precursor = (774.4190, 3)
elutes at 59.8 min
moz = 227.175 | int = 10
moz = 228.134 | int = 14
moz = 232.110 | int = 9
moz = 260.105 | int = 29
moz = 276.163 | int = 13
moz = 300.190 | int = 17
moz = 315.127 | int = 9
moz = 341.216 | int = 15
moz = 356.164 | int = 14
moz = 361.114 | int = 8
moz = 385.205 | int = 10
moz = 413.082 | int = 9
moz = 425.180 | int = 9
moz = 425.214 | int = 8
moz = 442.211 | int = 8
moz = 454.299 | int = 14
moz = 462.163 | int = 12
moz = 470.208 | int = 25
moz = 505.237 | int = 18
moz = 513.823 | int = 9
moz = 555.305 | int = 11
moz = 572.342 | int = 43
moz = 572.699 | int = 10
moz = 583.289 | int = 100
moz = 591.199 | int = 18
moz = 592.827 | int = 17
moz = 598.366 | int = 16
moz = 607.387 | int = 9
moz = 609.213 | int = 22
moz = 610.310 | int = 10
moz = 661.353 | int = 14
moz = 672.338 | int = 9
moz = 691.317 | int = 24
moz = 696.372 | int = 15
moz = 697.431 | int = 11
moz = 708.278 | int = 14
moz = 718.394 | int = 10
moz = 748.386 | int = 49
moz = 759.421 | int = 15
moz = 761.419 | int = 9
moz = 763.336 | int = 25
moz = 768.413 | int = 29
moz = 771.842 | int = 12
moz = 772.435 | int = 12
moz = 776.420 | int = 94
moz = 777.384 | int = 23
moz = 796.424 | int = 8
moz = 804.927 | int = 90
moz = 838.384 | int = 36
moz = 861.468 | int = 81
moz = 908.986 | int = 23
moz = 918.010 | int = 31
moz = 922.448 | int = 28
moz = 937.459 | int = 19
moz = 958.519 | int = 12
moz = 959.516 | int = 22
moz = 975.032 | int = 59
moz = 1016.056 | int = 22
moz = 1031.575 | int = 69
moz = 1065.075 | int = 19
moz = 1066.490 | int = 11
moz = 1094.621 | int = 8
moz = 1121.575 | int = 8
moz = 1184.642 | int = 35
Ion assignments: 598.366 -> y(5), 697.431 -> y(6) +V, 1184.642 -> y(10), 592.827 -> y(10)^2, 661.353 -> y(11)^2 +H, 748.386 -> y(13)^2 +SS, 804.927 -> y(14)^2 +L, 861.468 -> y(15)^2 +L, 918.010 -> y(16)^2 +L, 975.032 -> y(17)^2 +N, 1031.575 -> y(18)^2 +I, 260.105 -> b(2) +QM, 356.164 -> b(3)-NH3, 470.208 -> b(4)-NH3, 583.289 -> b(5)-NH3, 696.372 -> b(6)-NH3, 232.110 -> a(2), 768.413 -> parent-H2O^3, 227.175 -> int LL, 228.134 -> int IN, 341.216 -> int INL, 425.214 -> int LSSH, 454.299 -> int INLL
Best candidate: QMINLLLSSHPENFVNPVIR
ID confidence: 99%
Molecular formula: C104H169N29O29S | Calculated mass: 2320.2362 Da | Explained intensity: 52% | Bond coverage: 10 of 19 | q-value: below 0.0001 | Neutral mass: 2320.235 Da | Order taken from the database: Q1-M2, P11-F14, N16-R20

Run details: Species: Arabidopsis thaliana. Recorded for this sample: extract: IgG bead affinity purification, in-gel tryptic digest. The digest was prepared with trypsin. Recorded on maXis.